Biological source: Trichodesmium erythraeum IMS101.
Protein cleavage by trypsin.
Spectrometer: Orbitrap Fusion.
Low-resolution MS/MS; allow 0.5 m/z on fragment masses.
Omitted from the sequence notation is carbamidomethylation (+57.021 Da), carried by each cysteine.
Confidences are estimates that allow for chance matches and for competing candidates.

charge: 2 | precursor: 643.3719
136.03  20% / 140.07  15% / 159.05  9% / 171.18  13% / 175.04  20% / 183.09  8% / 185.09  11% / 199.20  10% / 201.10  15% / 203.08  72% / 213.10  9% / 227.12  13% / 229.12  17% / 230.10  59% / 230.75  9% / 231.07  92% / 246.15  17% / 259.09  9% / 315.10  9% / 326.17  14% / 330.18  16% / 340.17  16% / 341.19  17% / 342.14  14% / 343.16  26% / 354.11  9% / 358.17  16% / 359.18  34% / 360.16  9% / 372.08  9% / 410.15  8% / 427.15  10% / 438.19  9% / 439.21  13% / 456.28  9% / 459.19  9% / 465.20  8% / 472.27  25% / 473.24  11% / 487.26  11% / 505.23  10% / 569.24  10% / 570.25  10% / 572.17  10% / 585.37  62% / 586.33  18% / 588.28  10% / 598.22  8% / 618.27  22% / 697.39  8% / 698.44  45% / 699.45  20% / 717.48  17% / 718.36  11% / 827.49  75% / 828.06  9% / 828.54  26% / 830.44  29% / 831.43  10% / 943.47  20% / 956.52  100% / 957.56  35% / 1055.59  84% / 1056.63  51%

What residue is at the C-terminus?
Arginine, symbol R.

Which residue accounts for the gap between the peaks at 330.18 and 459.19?
The distance between the peaks is 129.01, which fits the residue mass of glutamate (E), 129.04.

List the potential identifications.
TEVEELLLIAR 0.99

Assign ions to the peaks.
y1: 175.04
a2: 203.08
b2-H2O: 213.10
y2-NH3: 229.12
b2: 231.07
y2: 246.15
b3: 330.18
y3-H2O: 341.19
y3: 359.18
y3 isotope: 360.16
b4: 459.19
y4: 472.27
b5-H2O: 570.25
y5: 585.37
y5 isotope: 586.33
b5: 588.28
y6: 698.44
y6 isotope: 699.45
y7: 827.49
y8: 956.52
y8 isotope: 957.56
y9: 1055.59
y9 isotope: 1056.63

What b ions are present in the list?
b2, b3, b4 and b5.

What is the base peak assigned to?
Peak at m/z 956.52, assigned y8: the last 8 residues (EELLLIAR), charge 1+.

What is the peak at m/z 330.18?
m/z 330.18 corresponds to b3, i.e. the first 3 residues (TEV), charge 1+.

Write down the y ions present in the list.
y1, y2, y3, y4, y5, y6, y7, y8 and y9.